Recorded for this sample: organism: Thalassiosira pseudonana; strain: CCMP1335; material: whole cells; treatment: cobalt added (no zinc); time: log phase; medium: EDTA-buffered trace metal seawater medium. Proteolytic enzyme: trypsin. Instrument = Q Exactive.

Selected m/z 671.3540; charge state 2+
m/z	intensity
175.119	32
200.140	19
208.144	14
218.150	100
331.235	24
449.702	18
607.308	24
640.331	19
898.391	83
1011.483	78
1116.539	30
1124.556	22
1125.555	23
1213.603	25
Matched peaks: 218.150 y2; 331.235 y3; 1116.539 y10; 1213.603 y11; 607.308 y11^2+; 898.391 b8; 449.702 b8^2+; 1011.483 b9; 1124.556 b10; 200.140 y2-18; 208.144 b2-18; 1125.555 b10 M+1
Peptide: KPNDEEANLIAK, 90%
Modifications: none
Error: -0.1 ppm
Intensity explained: 90%
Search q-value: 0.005
Precursor neutral mass: 1340.693 Da